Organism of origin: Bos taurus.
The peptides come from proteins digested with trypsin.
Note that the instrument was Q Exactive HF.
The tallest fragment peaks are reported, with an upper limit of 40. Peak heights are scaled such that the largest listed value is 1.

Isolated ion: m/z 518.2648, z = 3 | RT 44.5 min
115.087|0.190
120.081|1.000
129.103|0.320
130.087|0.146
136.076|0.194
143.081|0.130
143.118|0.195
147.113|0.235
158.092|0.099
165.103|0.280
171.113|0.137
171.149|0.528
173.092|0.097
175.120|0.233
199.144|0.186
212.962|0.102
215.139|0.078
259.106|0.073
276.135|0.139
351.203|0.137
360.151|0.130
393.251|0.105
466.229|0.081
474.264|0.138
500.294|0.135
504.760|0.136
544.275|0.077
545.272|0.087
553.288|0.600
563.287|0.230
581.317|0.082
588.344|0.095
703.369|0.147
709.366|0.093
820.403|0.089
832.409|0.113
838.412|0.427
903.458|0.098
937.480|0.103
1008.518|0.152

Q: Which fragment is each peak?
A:
y1: 147.113
y3: 351.203
y4: 466.229
y5: 563.287
y9: 1008.518
y9²⁺: 504.760
y10²⁺: 553.288
y13²⁺: 703.369
b2: 276.135
b5: 545.272
b10²⁺: 544.275
y1-H2O: 129.103
y1-NH3: 130.087
b2-NH3: 259.106
b3-NH3: 360.151
TA internal: 173.092
Imm-F: 120.081
Imm-Y: 136.076

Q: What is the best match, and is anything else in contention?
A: FQTAPPGKYPN(+0.98)GFK (confidence 0.99)

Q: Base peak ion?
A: At m/z 120.081 the ion is Imm-F, which denotes the immonium ion of phenylalanine.

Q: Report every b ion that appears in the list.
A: b2, b5 and b10.